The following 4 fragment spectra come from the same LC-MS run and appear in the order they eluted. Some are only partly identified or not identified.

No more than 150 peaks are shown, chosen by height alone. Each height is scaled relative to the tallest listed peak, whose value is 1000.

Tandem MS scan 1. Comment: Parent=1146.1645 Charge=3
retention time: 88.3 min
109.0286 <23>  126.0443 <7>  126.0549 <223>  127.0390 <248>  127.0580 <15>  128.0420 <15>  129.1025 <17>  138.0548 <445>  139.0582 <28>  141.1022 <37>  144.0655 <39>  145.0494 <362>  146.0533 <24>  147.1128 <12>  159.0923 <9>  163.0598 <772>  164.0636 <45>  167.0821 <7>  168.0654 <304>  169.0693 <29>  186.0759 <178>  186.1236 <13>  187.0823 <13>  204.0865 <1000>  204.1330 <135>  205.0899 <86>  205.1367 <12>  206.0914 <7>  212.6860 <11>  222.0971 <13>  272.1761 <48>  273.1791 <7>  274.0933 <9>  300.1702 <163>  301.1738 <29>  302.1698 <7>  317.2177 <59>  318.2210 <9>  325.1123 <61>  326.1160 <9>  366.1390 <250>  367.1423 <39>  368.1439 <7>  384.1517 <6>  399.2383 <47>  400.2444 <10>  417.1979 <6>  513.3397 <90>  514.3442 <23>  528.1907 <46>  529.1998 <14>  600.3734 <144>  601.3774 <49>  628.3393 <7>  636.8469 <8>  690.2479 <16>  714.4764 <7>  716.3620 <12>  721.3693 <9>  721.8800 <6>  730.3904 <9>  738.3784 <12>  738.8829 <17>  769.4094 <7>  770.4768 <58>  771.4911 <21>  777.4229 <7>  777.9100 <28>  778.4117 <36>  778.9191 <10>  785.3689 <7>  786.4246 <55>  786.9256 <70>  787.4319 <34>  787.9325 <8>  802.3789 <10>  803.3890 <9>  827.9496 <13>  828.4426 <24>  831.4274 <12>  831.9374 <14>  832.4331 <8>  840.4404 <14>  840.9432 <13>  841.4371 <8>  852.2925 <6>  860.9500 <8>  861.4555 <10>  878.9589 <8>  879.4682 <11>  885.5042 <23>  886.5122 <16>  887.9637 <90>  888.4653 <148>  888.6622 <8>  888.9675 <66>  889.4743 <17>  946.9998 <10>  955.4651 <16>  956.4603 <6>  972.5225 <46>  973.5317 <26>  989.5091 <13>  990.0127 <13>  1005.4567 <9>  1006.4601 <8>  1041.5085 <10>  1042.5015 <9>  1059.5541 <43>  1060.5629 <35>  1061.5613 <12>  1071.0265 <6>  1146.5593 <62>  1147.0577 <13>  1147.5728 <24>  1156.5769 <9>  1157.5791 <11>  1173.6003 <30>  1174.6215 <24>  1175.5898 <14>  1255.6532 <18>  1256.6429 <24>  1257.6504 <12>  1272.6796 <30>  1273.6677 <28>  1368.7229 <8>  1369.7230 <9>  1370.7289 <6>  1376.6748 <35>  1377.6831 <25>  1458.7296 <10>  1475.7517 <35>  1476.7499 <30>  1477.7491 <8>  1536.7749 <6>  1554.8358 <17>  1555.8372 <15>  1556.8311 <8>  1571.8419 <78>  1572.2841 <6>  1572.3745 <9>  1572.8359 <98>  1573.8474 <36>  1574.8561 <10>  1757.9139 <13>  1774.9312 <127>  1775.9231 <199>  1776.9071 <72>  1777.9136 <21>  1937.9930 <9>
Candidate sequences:
1) IWVN[+1864.6342]SSDGISPVIGK (0.90)
Explained intensity: 61% | Organism: Mus musculus | Residues whose order the peaks leave open: I1-W2, G8-I9, P11-V12
Peaks accounted for: 204.0865 ox HexNAc, 138.0548 ox HexNAc fragment, 168.0654 ox HexNAc-2H2O, 366.1390 ox HexHexNAc, 1775.9231 Y1 M+1, 186.0759 ox HexNAc-H2O, 300.1702 b(2), 888.4653 Y1 2+ M+1, 600.3734 y(6), 204.1330 y(2), 1774.9312 Y1, 1572.8359 Y0 M+1, 513.3397 y(5), 887.9637 Y1 2+, 205.0899 ox HexNAc M+1, 1571.8419 Y0, 786.9256 Y0 2+ M+1, 888.9675 Y1 2+ M+2, 317.2177 y(3), 770.4768 y(8), 786.4246 Y0 2+, 601.3774 y(6) M+1, 272.1761 a(2), 399.2383 b(3), 528.1907 ox Hex2HexNAc, 972.5225 y(10), 1059.5541 y(11), 367.1423 ox HexHexNAc M+1, 144.0655 ox HexNAc fragment, 1573.8474 Y0 M+2, 1060.5629 y(11) M+1, 787.4319 Y0 2+ M+2, 1173.6003 y(12), 1272.6796 y(13), 169.0693 ox HexNAc-2H2O M+1, 301.1738 b(2) M+1, 139.0582 ox HexNAc fragment M+1, 973.5317 y(10) M+1, 514.3442 y(5) M+1, 885.5042 y(9), 889.4743 Y1 2+ M+3, 129.1025 y(1)-H2O, 886.5122 y(9) M+1, 186.1236 y(2)-H2O, 989.5091 Y2 2+, 990.0127 Y2 2+ M+1, 1061.5613 y(11) M+2, 147.1128 y(1), 205.1367 y(2) M+1, 400.2444 b(3) M+1, 1574.8561 Y0 M+3, 318.2210 y(3) M+1, 787.9325 Y0 2+ M+3, 206.0914 ox HexNAc M+2, 273.1791 a(2) M+1, 368.1439 ox HexHexNAc M+2

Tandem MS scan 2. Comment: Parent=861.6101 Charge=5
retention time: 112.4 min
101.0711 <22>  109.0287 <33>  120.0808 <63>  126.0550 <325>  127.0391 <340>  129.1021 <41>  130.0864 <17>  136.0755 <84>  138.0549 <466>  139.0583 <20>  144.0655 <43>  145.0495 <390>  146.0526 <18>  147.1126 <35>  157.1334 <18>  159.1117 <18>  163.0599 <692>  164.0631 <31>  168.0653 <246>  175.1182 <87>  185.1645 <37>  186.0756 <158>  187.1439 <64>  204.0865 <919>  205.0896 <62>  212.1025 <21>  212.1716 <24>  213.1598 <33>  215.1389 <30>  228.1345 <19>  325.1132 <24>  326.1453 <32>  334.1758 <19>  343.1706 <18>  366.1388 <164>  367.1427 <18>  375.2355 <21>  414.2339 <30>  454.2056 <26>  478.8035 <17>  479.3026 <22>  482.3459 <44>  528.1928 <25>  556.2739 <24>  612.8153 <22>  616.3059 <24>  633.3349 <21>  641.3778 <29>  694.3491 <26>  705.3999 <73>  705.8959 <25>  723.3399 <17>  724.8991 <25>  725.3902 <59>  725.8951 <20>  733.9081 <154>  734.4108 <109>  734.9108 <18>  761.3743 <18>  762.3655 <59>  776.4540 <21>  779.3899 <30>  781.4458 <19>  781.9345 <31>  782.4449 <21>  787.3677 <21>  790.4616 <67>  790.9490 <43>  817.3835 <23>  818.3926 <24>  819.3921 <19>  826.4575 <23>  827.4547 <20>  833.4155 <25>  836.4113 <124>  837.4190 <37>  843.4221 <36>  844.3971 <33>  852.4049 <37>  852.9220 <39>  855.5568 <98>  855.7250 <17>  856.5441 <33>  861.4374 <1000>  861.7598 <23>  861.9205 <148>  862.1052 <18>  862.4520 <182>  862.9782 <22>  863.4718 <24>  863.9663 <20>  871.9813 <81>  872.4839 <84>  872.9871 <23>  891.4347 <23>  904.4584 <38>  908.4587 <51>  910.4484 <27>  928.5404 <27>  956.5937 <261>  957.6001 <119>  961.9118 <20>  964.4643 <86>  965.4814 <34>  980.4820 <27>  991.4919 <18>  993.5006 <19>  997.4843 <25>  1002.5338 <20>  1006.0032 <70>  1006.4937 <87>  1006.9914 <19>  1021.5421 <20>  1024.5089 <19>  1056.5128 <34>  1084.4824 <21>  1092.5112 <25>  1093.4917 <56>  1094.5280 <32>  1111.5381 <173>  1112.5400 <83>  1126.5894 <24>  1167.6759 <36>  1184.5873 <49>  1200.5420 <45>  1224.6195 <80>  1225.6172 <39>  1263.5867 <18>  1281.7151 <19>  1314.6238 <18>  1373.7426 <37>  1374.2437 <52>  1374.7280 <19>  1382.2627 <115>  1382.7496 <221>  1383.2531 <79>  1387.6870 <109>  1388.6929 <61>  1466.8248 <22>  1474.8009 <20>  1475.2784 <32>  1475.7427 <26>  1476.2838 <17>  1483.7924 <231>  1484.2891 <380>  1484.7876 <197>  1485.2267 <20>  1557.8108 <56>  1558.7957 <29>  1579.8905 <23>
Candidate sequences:
1) VILRPYLTPNNQGLYIFQGN[+1540.5285]STVR (0.90)
Explained intensity: 46% | Organism: Mus musculus | Residues whose order the peaks leave open: V1-I2, L3-R4, P5-L7, P9-N10, F17-Q18, G19-S21, T22-V23
Peaks accounted for: 204.0865 ox HexNAc, 138.0549 ox HexNAc fragment, 1484.2891 Y1 2+ M+1, 956.5937 b(8), 168.0653 ox HexNAc-2H2O, 1483.7924 Y1 2+, 1484.7876 Y1 2+ M+2, 366.1388 ox HexHexNAc, 186.0756 ox HexNAc-H2O, 733.9081 b(13) 2+, 957.6001 b(8) M+1, 1382.2627 Y0 2+, 734.4108 b(13) 2+ M+1, 855.5568 b(7), 175.1182 y(1), 136.0755 immonium Y, 872.4839 b(15) 2+ M+1, 871.9813 b(15) 2+, 705.3999 b(12) 2+, 790.4616 b(14) 2+, 187.1439 internal LT-CO, 120.0808 immonium F, 205.0896 ox HexNAc M+1, 725.3902 b(13)-NH3 2+, 908.4587 y(8), 1184.5873 y(10), 482.3459 b(4), 144.0655 ox HexNAc fragment, 904.4584 y(16) 2+, 185.1645 a(2), 1167.6759 b(10), 213.1598 b(2), 326.1453 internal PNN, 781.9345 b(14)-NH3 2+, 215.1389 internal LT, 641.3778 b(11) 2+, 928.5404 b(16) 2+, 454.2056 internal PNNQ, 724.8991 b(13)-H2O 2+, 705.8959 b(12) 2+ M+1, 528.1928 ox Hex2HexNAc, 616.3059 y(6)-NH3, 872.9871 b(15) 2+ M+2, 1579.8905 b(14), 891.4347 y(8)-NH3, 1466.8248 b(13), 101.0711 immonium Q, 633.3349 y(6), 375.2355 y(3), 212.1025 internal PN, 725.8951 b(13)-NH3 2+ M+1, 139.0583 ox HexNAc fragment M+1, 1002.5338 y(18)-H2O 2+, 1021.5421 y(9), 334.1758 internal GLY, 1281.7151 b(11), 734.9108 b(13) 2+ M+2, 367.1427 ox HexHexNAc M+1

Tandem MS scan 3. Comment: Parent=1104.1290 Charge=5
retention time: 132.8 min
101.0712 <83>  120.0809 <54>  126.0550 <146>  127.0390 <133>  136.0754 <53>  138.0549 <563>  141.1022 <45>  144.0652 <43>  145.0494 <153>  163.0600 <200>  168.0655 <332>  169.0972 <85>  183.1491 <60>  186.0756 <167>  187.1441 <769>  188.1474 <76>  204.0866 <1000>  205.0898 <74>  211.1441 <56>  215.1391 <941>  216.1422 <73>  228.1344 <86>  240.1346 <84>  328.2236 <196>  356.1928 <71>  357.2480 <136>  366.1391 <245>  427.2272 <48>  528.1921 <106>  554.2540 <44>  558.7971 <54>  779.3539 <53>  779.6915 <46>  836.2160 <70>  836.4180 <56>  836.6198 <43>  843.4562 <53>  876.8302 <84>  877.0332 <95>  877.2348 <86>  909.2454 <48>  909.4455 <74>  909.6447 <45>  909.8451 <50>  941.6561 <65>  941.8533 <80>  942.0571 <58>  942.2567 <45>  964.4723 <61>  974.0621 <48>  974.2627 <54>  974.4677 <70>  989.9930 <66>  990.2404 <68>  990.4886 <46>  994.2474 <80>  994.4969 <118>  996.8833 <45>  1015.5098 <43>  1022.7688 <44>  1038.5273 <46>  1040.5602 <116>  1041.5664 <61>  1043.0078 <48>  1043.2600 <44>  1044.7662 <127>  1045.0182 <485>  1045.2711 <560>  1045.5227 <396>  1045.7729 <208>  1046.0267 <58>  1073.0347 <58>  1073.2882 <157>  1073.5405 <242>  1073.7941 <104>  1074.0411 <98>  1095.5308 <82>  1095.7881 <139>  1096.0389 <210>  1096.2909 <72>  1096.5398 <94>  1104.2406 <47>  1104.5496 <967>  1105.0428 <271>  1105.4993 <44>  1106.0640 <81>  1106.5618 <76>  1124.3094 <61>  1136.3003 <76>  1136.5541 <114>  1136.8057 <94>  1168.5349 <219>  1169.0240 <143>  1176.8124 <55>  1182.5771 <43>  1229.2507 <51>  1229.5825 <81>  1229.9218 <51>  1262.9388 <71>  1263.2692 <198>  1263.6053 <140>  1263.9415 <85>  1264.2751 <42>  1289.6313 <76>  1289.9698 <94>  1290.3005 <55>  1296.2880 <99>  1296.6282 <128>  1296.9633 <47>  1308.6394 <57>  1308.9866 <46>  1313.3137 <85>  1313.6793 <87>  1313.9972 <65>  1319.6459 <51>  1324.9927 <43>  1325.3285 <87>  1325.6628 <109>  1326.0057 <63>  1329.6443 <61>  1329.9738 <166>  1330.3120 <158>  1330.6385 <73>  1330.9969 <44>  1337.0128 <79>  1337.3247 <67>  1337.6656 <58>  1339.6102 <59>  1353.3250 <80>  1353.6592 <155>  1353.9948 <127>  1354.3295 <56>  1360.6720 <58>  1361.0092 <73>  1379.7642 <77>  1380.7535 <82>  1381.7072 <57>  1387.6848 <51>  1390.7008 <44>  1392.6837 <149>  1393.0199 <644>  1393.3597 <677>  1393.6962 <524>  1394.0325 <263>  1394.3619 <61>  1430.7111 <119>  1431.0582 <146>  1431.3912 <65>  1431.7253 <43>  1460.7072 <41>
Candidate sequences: unknown

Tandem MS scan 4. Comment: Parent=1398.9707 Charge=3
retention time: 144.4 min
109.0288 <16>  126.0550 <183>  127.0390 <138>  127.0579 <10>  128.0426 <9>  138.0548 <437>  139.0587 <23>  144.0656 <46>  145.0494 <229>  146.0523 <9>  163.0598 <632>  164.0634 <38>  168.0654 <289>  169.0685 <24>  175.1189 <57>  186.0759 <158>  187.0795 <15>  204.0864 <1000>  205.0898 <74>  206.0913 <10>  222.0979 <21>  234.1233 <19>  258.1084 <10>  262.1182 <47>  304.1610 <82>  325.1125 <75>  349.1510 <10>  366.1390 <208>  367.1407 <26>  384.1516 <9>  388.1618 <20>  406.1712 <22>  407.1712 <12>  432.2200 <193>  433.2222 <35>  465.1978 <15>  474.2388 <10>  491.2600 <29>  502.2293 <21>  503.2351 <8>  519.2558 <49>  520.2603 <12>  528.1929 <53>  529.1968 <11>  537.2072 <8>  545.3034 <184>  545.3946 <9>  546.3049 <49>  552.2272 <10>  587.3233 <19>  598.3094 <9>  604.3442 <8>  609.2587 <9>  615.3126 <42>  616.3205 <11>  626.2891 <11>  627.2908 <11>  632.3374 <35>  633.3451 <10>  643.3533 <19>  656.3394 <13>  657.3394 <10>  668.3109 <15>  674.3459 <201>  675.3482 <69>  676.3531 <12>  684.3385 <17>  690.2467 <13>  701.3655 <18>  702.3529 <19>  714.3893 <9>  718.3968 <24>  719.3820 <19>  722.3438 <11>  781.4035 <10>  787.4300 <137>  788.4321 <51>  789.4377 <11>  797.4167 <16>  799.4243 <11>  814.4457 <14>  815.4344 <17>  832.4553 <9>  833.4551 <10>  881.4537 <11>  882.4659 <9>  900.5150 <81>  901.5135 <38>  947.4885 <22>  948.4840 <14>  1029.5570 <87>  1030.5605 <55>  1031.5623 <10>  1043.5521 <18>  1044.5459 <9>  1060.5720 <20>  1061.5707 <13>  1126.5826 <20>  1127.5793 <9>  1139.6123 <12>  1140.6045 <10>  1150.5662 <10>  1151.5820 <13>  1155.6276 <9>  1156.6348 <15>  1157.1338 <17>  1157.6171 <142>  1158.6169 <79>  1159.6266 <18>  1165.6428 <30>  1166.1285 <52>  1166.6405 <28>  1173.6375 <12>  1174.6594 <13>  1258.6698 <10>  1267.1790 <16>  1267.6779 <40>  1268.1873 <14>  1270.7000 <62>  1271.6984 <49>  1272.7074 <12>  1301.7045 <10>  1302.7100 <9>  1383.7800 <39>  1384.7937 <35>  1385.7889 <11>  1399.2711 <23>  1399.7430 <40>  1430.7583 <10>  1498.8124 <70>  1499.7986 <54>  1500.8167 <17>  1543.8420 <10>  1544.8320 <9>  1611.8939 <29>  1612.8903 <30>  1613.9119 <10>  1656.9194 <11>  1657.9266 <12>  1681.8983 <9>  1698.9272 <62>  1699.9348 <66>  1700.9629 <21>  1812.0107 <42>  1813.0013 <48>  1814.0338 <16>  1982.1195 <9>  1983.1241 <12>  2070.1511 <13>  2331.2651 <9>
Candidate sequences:
1) N[+1864.6342]FSGILSLDLLQELLELQER (0.90)
Explained intensity: 70% | Organism: Mus musculus | Residues whose order the peaks leave open: N1-F2
Peaks accounted for: 204.0864 ox HexNAc, 138.0548 ox HexNAc fragment, 168.0654 ox HexNAc-2H2O, 366.1390 ox HexHexNAc, 674.3459 y(5), 432.2200 y(3), 545.3034 y(4), 186.0759 ox HexNAc-H2O, 1157.6171 y(9), 787.4300 y(6), 1029.5570 y(8), 304.1610 y(2), 900.5150 y(7), 1158.6169 y(9) M+1, 205.0898 ox HexNAc M+1, 1498.8124 y(12), 675.3482 y(5) M+1, 1699.9348 y(14) M+1, 1698.9272 y(14), 1270.7000 y(10), 175.1189 y(1), 1030.5605 y(8) M+1, 528.1929 ox Hex2HexNAc, 788.4321 y(6) M+1, 546.3049 y(4) M+1, 519.2558 b(5), 1271.6984 y(10) M+1, 1813.0013 y(15) M+1, 262.1182 b(2), 144.0656 ox HexNAc fragment, 1812.0107 y(15), 615.3126 b(6)-NH3, 1267.6779 Y1 2+ M+1, 1383.7800 y(11), 901.5135 y(7) M+1, 632.3374 b(6), 433.2222 y(3) M+1, 1384.7937 y(11) M+1, 1612.8903 y(13) M+1, 1165.6428 Y0 2+, 491.2600 a(5), 1611.8939 y(13), 367.1407 ox HexHexNAc M+1, 169.0685 ox HexNAc-2H2O M+1, 139.0587 ox HexNAc fragment M+1, 947.4885 b(9), 406.1712 b(4), 502.2293 b(5)-NH3, 1060.5720 b(10), 388.1618 b(4)-H2O, 234.1233 a(2), 1159.6266 y(9) M+2, 701.3655 b(7)-H2O, 815.4344 b(8)-NH3, 1267.1790 Y1 2+, 187.0795 ox HexNAc-H2O M+1, 1156.6348 b(11)-NH3, 948.4840 b(9) M+1, 814.4457 b(8)-H2O, 1268.1873 Y1 2+ M+2, 1061.5707 b(10) M+1, 656.3394 y(5)-H2O, 1139.6123 y(9)-H2O, 1657.9266 b(15) M+1, 520.2603 b(5) M+1, 676.3531 y(5) M+2, 1272.7074 y(10) M+2, 407.1712 b(4) M+1, 1656.9194 b(15), 789.4377 y(6) M+2, 616.3205 b(6)-NH3 M+1, 1385.7889 y(11) M+2, 529.1968 ox Hex2HexNAc M+1, 349.1510 b(3), 633.3451 b(6) M+1, 657.3394 y(5)-H2O M+1, 258.1084 internal QE, 206.0913 ox HexNAc M+2, 1031.5623 y(8) M+2, 604.3442 a(6), 503.2351 b(5)-NH3 M+1

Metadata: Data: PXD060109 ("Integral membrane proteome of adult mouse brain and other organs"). The biological material was derived from Mus musculus. The sample: genotype: wild type; material: intestine; extract: integral membrane fraction (carbonate-extracted); time: adult. enzyme=trypsin.